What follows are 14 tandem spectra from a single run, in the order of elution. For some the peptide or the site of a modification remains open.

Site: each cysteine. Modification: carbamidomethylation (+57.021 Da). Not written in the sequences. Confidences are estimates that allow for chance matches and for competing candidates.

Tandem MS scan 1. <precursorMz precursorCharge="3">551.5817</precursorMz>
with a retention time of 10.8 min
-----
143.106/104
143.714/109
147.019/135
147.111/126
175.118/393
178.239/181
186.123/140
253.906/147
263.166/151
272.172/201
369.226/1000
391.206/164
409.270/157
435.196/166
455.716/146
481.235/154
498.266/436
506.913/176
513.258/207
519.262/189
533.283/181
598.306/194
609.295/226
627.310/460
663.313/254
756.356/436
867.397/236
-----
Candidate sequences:
#1 RKTS[Phospho]QSEEEEPPR (low, 40%)
#2 RKTSQS[Phospho]EEEEPPR (very low, 30%)
#3 RKT[Phospho]SQSEEEEPPR (very low, 25%)
Labelled peaks, assuming the first:
m/z 143.106: b2^2+
m/z 175.118: y1
m/z 272.172: y2
m/z 369.226: y3
m/z 481.235: y4-NH3
m/z 498.266: y4
m/z 609.295: y5-H2O
m/z 627.310: y5
m/z 756.356: y6
m/z 867.397: y7-H2O

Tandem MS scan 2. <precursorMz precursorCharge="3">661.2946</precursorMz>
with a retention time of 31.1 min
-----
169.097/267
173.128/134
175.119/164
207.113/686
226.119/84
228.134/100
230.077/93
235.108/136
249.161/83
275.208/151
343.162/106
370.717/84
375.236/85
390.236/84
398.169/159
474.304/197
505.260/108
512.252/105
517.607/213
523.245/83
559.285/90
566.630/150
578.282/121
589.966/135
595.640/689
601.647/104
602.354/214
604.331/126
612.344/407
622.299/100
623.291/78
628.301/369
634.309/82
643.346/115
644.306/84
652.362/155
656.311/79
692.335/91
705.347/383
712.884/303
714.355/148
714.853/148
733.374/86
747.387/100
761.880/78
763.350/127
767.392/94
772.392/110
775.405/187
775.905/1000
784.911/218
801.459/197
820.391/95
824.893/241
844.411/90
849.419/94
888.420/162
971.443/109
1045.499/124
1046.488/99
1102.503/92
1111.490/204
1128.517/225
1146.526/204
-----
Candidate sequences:
#1 GGIDNPAITS[Phospho]DQEVDDKK (fairly high, 90%)
Molecular formula: C78H129N22O36P | Error: -2.9 ppm | Backbone bonds with an ion: 8 of 17
Labelled peaks:
m/z 228.134: b3
m/z 275.208: y2
m/z 343.162: b4
m/z 390.236: y3
m/z 505.260: y4
m/z 523.245: y9-H3PO4^2+
m/z 604.331: y5
m/z 714.355: y13-H3PO4^2+
m/z 714.853: y13-H3PO4^2+ 13C
m/z 733.374: y6
m/z 763.350: y13^2+
m/z 844.411: y7-NH3
m/z 1146.526: y10-H3PO4

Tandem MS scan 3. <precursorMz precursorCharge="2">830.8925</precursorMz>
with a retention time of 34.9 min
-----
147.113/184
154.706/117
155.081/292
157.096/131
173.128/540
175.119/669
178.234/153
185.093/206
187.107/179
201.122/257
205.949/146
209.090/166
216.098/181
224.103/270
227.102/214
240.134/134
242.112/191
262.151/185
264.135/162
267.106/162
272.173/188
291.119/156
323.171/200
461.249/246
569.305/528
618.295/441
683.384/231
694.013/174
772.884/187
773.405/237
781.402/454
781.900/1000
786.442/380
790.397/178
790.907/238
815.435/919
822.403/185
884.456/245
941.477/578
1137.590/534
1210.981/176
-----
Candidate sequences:
#1 GPSPSPVGS[Phospho]PASVAQSR (high, 99%)
Molecular formula: C66H110N21O27P | Error: +5.2 ppm | Backbone bonds with an ion: 7 of 16
Labelled peaks:
m/z 155.081: b2
m/z 157.096: internal VG
m/z 175.119: y1
m/z 185.093: internal PS
m/z 187.107: internal SV
m/z 216.098: internal QS
m/z 224.103: b3-H2O
m/z 242.112: b3
m/z 262.151: y2
m/z 461.249: y4
m/z 569.305: y12-H3PO4^2+
m/z 618.295: y12^2+
m/z 781.900: p-H3PO4^2+
m/z 815.435: y8
m/z 884.456: y9-H3PO4
m/z 941.477: y10-H3PO4
m/z 1137.590: y12-H3PO4

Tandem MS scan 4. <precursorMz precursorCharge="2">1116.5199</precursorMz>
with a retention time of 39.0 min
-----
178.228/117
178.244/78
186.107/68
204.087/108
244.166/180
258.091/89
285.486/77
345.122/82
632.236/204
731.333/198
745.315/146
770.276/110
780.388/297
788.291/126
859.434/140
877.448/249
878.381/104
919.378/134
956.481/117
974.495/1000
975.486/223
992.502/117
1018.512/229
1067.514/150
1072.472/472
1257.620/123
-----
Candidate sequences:
#1 SSPCSTGEILKPPPPSEGS[Phospho]PK (medium, 70%)
#2 SSPCSTGEILKPPPPS[Phospho]EGSPK (very low, 20%)
Labelled peaks, assuming the first:
m/z 244.166: y2
m/z 258.091: internal PC
m/z 345.122: internal SPC
m/z 632.236: internal PCSTGE
m/z 780.388: y8-H3PO4
m/z 788.291: b8-H2O
m/z 877.448: y9-H3PO4
m/z 878.381: y8
m/z 919.378: b9
m/z 974.495: y10-H3PO4
m/z 1067.514: p-H3PO4^2+
m/z 1072.472: y10
m/z 1257.620: b12

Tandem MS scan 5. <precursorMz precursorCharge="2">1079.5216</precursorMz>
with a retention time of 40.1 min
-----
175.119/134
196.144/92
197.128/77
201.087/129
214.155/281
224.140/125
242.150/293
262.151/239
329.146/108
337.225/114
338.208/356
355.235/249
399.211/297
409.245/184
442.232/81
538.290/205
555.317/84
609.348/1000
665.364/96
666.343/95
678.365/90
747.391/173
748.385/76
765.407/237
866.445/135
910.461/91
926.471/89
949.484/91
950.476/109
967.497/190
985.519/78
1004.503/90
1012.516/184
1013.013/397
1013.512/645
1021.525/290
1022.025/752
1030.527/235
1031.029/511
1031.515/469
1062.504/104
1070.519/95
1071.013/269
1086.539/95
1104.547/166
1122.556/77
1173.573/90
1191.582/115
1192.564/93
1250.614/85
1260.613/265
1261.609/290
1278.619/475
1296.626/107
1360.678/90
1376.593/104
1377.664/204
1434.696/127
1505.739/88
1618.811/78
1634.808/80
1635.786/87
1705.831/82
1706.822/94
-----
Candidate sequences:
#1 QLLAEQVSSHTTSS[Phospho]PLHSR (high, 98%)
Molecular formula: C87H145N28O34P | Error: +3.3 ppm | Backbone bonds with an ion: 8 of 18
Labelled peaks:
m/z 175.119: y1
m/z 201.087: internal AE
m/z 214.155: a2
m/z 224.140: b2-H2O
m/z 242.150: b2
m/z 262.151: y2
m/z 329.146: internal AEQ
m/z 337.225: b3-H2O
m/z 338.208: b3-NH3
m/z 355.235: b3
m/z 399.211: y3
m/z 409.245: b4-NH3
m/z 442.232: internal LAEQ
m/z 538.290: b5-NH3
m/z 555.317: b5
m/z 609.348: y5
m/z 665.364: b6-H2O
m/z 666.343: b6-NH3
m/z 678.365: y6-H3PO4
m/z 866.445: y8-H3PO4
m/z 967.497: y9-H3PO4
m/z 1030.527: p-H3PO4^2+
m/z 1031.029: p-H3PO4^2+ 13C
m/z 1070.519: p-H2O^2+
m/z 1071.013: p-NH3^2+
m/z 1104.547: y10-H3PO4
m/z 1191.582: y11-H3PO4
m/z 1376.593: y12
m/z 1505.739: y14-H3PO4
m/z 1705.831: y16-H3PO4
m/z 1706.822: y16-H3PO4 13C

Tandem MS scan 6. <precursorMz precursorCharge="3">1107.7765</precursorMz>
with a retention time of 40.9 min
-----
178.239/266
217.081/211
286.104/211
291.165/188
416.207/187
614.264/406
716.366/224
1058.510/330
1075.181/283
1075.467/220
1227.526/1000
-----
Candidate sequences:
#1 TDSFSNTASS[Phospho]PDATS[Phospho]PTGPLPSDQHQEDSGK (very low, 15%)
#2 TDS[Phospho]FSNTASSPDATS[Phospho]PTGPLPSDQHQEDSGK (very low, 5%)
#3 TDS[Phospho]FSNTASS[Phospho]PDATSPTGPLPSDQHQEDSGK (very low, 5%)
Labelled peaks, assuming the first:
m/z 217.081: b2
m/z 286.104: b3-H2O
m/z 291.165: y3
m/z 614.264: y11^2+
m/z 1227.526: y11

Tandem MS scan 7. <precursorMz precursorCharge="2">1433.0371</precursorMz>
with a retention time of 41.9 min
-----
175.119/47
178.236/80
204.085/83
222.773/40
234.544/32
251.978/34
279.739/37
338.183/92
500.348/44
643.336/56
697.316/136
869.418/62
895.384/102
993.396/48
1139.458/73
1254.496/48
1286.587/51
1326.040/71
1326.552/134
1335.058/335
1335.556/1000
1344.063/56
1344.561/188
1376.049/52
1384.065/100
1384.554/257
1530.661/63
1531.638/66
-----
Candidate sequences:
#1 GLMAGGRPEGQYS[Phospho]EDEDT[Phospho]DTEEYR (medium, 80%)
#2 GLMAGGRPEGQY[Phospho]SEDEDT[Phospho]DTEEYR (very low, 5%)
Labelled peaks, assuming the first:
m/z 175.119: y1
m/z 338.183: y2
m/z 643.336: b7
m/z 697.316: y5
m/z 869.418: b9
m/z 895.384: y7-H3PO4
m/z 1139.458: y9-H3PO4
m/z 1286.587: b13-H3PO4
m/z 1384.065: p-H3PO4^2+
m/z 1384.554: b13
m/z 1530.661: b15-H3PO4

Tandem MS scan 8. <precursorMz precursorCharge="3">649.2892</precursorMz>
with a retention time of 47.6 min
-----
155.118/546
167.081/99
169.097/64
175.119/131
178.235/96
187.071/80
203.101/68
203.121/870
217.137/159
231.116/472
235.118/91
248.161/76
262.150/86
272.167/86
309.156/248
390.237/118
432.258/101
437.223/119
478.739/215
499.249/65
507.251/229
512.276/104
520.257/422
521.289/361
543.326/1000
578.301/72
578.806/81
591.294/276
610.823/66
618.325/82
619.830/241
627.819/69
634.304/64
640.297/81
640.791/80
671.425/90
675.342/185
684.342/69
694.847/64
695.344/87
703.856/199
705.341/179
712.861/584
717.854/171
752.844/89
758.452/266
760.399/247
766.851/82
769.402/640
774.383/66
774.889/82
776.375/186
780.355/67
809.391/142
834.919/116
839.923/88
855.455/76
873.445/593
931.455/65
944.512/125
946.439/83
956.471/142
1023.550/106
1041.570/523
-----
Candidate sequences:
#1 VMLGET[Phospho]NPADS[Phospho]KPGTIR (fairly high, 90%)
Molecular formula: C75H130N22O32P2S | Error: +2.1 ppm | Backbone bonds with an ion: 4 of 16
Labelled peaks:
m/z 175.119: y1
m/z 203.121: a2
m/z 231.116: b2
m/z 272.167: y5^2+
m/z 512.276: y10-H3PO4^2+
m/z 543.326: y5
m/z 671.425: y6
m/z 752.844: y14-H3PO4^2+
m/z 809.391: y15-H3PO4^2+
m/z 1023.550: y10-H3PO4

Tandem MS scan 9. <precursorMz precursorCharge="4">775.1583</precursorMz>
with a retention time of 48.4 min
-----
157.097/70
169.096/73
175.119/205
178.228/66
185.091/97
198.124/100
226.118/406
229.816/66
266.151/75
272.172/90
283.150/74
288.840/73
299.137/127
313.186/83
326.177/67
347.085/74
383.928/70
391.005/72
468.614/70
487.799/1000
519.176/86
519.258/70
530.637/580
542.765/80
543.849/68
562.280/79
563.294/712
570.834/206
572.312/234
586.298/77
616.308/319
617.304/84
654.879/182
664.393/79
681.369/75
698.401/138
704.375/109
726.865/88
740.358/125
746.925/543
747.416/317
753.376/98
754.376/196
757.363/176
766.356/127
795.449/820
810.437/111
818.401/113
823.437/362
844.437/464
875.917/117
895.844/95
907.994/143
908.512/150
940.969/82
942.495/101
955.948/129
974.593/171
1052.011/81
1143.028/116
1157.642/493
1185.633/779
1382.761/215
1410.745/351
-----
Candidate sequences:
#1 AATATRPPGPPPAPQPPSPAPS[Phospho]PPPRPALAR (fairly high, 90%)
Molecular formula: C136H218N41O40P | Error: +0.6 ppm | Backbone bonds with an ion: 7 of 30
Labelled peaks:
m/z 157.097: internal PS-CO
m/z 169.096: internal PA
m/z 175.119: y1
m/z 185.091: internal PS
m/z 226.118: b3-H2O
m/z 266.151: internal PPA
m/z 326.177: b7-H2O^2+
m/z 487.799: y9^2+
m/z 563.294: y16^3+
m/z 570.834: y11-H3PO4^2+
m/z 572.312: b6
m/z 654.879: y13-H3PO4^2+
m/z 698.401: y14-H3PO4^2+
m/z 746.925: y15-H3PO4^2+
m/z 795.449: y16-H3PO4^2+
m/z 810.437: y24^3+
m/z 823.437: b9
m/z 844.437: y16^2+
m/z 907.994: y18-H3PO4^2+
m/z 974.593: y9
m/z 1157.642: a13
m/z 1185.633: b13
m/z 1382.761: a15
m/z 1410.745: b15

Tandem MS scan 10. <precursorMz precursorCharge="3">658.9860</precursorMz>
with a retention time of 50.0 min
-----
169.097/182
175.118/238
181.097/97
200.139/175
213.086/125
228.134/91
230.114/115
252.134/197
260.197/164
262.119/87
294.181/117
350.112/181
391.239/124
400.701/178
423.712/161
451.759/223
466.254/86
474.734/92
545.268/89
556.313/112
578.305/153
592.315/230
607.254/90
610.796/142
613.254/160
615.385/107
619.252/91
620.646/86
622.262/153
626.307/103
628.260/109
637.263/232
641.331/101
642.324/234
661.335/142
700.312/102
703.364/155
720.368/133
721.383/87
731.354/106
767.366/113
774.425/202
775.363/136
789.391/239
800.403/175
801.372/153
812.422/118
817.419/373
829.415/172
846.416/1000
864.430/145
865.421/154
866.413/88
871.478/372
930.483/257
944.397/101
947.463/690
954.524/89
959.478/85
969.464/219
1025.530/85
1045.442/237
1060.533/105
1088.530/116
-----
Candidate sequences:
#1 KKSPDFNLTGS[Phospho]QSNMLK (high, 98%)
Molecular formula: C81H136N23O30PS | Error: +4.0 ppm | Backbone bonds with an ion: 8 of 16
Labelled peaks:
m/z 200.139: internal NL-CO
m/z 213.086: internal PD
m/z 228.134: internal NL
m/z 260.197: y2
m/z 262.119: internal FN
m/z 391.239: y3
m/z 400.701: b7-NH3^2+
m/z 423.712: y8-H3PO4^2+
m/z 556.313: b5
m/z 592.315: y5
m/z 661.335: y12-H3PO4^2+
m/z 720.368: y6
m/z 767.366: y14-H3PO4^2+
m/z 789.391: y7-H3PO4
m/z 800.403: b7-NH3
m/z 817.419: b7
m/z 846.416: y8-H3PO4
m/z 944.397: y8
m/z 947.463: y9-H3PO4
m/z 1045.442: y9
m/z 1060.533: y10-H3PO4

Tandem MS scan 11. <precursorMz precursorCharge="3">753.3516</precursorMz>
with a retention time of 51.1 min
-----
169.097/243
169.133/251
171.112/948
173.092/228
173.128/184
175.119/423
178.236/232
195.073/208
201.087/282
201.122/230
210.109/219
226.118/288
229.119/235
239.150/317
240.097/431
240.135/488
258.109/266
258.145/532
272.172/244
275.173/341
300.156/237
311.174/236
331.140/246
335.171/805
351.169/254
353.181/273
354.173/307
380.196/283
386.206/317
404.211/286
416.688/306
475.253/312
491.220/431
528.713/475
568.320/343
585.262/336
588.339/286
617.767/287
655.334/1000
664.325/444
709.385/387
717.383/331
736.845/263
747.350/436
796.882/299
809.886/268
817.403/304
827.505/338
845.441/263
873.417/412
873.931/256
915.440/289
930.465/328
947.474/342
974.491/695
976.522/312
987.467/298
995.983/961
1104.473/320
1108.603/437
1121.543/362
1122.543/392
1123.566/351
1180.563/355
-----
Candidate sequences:
#1 QS[Phospho]SLQQQKEFEQELAEQK (low, 45%)
#2 QSS[Phospho]LQQQKEFEQELAEQK (low, 45%)
Labelled peaks, assuming the first:
m/z 258.145: y2-NH3
m/z 275.173: y2
m/z 386.206: y3-H2O
m/z 404.211: y3
m/z 475.253: y4
m/z 588.339: y5
m/z 717.383: y6
m/z 747.350: p-H2O^3+
m/z 845.441: y7
m/z 873.417: y14-NH3^2+
m/z 974.491: y8
m/z 1121.543: y9
m/z 1122.543: y9 13C

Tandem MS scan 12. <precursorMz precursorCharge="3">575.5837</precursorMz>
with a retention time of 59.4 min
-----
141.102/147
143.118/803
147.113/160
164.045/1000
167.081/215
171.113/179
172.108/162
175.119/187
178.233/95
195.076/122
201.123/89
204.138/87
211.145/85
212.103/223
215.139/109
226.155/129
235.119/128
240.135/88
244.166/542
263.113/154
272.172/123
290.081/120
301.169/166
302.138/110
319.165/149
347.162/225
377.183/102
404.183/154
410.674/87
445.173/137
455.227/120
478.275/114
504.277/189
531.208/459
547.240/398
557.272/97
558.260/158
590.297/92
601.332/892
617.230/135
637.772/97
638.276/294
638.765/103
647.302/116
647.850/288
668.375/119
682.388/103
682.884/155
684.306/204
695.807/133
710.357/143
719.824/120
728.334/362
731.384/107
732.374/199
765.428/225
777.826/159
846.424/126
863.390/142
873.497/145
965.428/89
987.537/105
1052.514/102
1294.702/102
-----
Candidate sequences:
#1 EVS[Phospho]PMSAPNMPSIER (medium, 65%)
#2 EVSPMS[Phospho]APNMPSIER (very low, 25%)
Labelled peaks, assuming the first:
m/z 175.119: y1
m/z 201.123: a2
m/z 301.169: y5^2+
m/z 504.277: y4
m/z 601.332: y5
m/z 684.306: b7-H3PO4
m/z 732.374: y6
m/z 846.424: y7

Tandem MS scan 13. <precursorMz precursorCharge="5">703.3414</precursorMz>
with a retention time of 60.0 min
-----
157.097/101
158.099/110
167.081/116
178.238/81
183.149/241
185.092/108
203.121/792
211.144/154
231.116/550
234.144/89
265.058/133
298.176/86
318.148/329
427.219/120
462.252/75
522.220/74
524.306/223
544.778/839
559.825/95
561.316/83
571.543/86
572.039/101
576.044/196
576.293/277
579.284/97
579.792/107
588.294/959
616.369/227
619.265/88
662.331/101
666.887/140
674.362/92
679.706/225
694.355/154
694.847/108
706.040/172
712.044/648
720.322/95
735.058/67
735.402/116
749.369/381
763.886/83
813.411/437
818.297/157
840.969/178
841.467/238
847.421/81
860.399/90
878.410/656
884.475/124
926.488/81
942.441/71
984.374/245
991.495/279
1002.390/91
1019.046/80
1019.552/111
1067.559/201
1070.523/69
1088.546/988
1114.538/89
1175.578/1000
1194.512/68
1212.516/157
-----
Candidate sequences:
#1 TPS[Phospho]PPEEPSPLPS[Phospho]PTASPNHTLAPASPAPVRPR (very low, 35%)
#2 T[Phospho]PSPPEEPSPLPS[Phospho]PTASPNHTLAPASPAPVRPR (very low, 30%)
#3 TPS[Phospho]PPEEPS[Phospho]PLPSPTASPNHTLAPASPAPVRPR (very low, 10%)
#4 T[Phospho]PSPPEEPS[Phospho]PLPSPTASPNHTLAPASPAPVRPR (very low, 10%)
Labelled peaks, assuming the first:
m/z 524.306: y10^2+
m/z 559.825: y11^2+
m/z 616.369: y12^2+
m/z 666.887: y13^2+
m/z 679.706: y20^3+
m/z 720.322: b7-H3PO4
m/z 818.297: b7
m/z 840.969: y16^2+
m/z 841.467: y16^2+ 13C
m/z 884.475: y17^2+
m/z 984.374: b9-H2O
m/z 1002.390: b9
m/z 1019.046: y20^2+
m/z 1019.552: y20^2+ 13C
m/z 1114.538: b11-H3PO4
m/z 1194.512: b11-H2O
m/z 1212.516: b11
Likely interfering peptide: MVSPIESAEDLSK (2+, m/z 703.35): b2 231.116, y2 234.144, b3 318.148, y4 462.252, y6 662.331, y7 749.369, y8 878.410, y9 991.495, y10 1088.546, y11 1175.578

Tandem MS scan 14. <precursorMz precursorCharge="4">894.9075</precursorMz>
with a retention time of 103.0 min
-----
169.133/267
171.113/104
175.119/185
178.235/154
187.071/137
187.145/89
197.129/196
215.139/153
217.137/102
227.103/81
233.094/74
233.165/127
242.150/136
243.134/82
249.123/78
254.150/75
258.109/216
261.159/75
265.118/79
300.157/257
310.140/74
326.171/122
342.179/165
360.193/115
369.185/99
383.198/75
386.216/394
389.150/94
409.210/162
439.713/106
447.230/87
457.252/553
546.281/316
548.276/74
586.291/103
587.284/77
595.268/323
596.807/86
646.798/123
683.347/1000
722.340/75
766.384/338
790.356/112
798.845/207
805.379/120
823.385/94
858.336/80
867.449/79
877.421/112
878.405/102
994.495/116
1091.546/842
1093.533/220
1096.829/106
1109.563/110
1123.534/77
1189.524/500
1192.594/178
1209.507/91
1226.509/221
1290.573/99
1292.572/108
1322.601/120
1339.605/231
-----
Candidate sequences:
#1 LTYSQETCENLQEMLGELFTPVET[Phospho]PEAPNR (fairly high, 90%)
Molecular formula: C150H235N38O57PS2 | Error: +4.8 ppm | Backbone bonds with an ion: 11 of 29
Labelled peaks:
m/z 171.113: internal LG
m/z 175.119: y1
m/z 187.071: internal GE
m/z 187.145: a2
m/z 197.129: b2-H2O
m/z 215.139: b2
m/z 227.103: internal PE
m/z 233.165: internal LF-CO
m/z 242.150: internal LQ
m/z 243.134: internal EL
m/z 249.123: internal FT
m/z 258.109: internal QE
m/z 261.159: internal LF
m/z 265.118: internal TY
m/z 300.157: internal LGE
m/z 326.171: internal PVE
m/z 342.179: y6^2+
m/z 360.193: b3-H2O
m/z 369.185: y3-NH3
m/z 386.216: y3
m/z 389.150: internal QEM
m/z 447.230: b4-H2O
m/z 457.252: y4
m/z 546.281: y10-H3PO4^2+
m/z 586.291: y5
m/z 595.268: y10^2+
m/z 596.807: y11-H3PO4^2+
m/z 683.347: y6
m/z 722.340: b6
m/z 766.384: y7-H3PO4
m/z 805.379: b7-H2O
m/z 823.385: b7
m/z 994.495: y9-H3PO4
m/z 1091.546: y10-H3PO4
m/z 1189.524: y10
m/z 1192.594: y11-H3PO4
m/z 1226.509: b10
m/z 1290.573: y11

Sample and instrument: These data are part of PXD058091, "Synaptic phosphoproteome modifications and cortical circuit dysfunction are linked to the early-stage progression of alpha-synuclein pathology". The biological material was derived from Mus musculus. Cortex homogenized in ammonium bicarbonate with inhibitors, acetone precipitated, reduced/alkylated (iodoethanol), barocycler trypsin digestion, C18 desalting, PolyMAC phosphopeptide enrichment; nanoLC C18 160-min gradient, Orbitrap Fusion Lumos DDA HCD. Conditions of this sample: strain: C57; material: sensorimotor cortex homogenate; treatment: monomeric alpha-synuclein (control); time: 3 months post-injection; extract: phosphopeptide enrichment (PolyMAC). Enzymatic digestion was performed using trypsin. Instrument = Orbitrap Fusion Lumos; fragmentation = HCD.